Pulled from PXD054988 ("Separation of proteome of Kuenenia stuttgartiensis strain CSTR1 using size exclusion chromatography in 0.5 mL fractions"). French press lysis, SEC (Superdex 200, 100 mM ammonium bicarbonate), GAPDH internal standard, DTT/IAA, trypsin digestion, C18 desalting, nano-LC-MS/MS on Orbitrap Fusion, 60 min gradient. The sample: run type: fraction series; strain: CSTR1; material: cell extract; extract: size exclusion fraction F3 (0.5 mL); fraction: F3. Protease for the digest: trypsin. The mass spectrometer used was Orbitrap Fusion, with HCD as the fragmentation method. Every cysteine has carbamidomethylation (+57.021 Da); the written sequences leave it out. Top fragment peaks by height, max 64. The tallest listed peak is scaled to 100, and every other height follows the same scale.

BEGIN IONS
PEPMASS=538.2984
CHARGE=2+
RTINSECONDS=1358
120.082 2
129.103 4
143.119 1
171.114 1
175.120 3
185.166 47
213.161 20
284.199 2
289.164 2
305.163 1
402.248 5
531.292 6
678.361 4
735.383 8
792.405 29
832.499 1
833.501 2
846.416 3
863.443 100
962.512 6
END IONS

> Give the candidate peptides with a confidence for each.
1. LVAGGFELNR [0.99]

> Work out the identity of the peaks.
{"120.082": "F immonium", "143.119": "internal VA-CO", "171.114": "internal VA", "175.120": "y1", "185.166": "a2", "213.161": "b2", "284.199": "b3", "289.164": "y2", "402.248": "y3", "531.292": "y4", "678.361": "y5", "735.383": "y6", "792.405": "y7", "846.416": "y8-NH3", "863.443": "y8", "962.512": "y9"}

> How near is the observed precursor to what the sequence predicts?
The calculated m/z is 538.2984, so the error is 0.0 ppm.

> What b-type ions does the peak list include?
b2 and b3.

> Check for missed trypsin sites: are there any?
None were missed.